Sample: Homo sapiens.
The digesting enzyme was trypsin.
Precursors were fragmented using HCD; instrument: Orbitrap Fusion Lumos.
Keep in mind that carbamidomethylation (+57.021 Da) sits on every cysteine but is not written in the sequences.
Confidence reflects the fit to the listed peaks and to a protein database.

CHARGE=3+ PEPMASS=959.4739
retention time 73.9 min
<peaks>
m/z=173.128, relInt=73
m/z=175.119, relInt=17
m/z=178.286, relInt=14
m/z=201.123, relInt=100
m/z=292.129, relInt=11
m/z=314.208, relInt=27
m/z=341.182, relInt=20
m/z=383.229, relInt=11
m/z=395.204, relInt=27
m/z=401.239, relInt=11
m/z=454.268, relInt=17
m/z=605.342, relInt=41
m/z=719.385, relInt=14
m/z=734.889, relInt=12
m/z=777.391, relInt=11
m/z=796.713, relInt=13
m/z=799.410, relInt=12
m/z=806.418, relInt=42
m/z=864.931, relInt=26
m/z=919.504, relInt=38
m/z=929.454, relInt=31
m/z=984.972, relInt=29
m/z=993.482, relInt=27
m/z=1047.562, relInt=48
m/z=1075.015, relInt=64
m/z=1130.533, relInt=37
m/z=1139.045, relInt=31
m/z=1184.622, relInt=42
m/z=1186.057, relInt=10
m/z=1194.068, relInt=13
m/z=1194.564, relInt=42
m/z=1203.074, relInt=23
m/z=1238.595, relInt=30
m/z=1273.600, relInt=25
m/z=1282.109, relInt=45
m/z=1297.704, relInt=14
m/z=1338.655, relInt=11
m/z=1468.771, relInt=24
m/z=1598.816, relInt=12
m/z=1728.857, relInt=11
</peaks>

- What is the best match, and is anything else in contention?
  SLLSAQQYQEMEGNLHQLSNPIGYR - secure

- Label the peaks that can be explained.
  a2+ at 173.128, y1+ at 175.119, b2+ at 201.123, internal QY at 292.129, b3+ at 314.208, b4-H2O+ at 383.229, y3+ at 395.204, b4+ at 401.239, b5-H2O+ at 454.268, y5+ at 605.342, y6+ at 719.385, y13++ at 734.889, y14++ at 799.410, y7+ at 806.418, y15++ at 864.931, y8+ at 919.504, y16++ at 929.454, y17-NH3++ at 984.972, y17++ at 993.482, y9+ at 1047.562, y18++ at 1075.015, y19++ at 1139.045, y10+ at 1184.622, y20-H2O++ at 1194.068, y20-NH3++ at 1194.564, y20++ at 1203.074, y21++ at 1238.595, y22-NH3++ at 1273.600, y22++ at 1282.109, y11+ at 1297.704, y23++ at 1338.655, y13+ at 1468.771, y15+ at 1728.857

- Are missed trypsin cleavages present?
  No site was missed.

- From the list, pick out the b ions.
  b2, b3 and b4.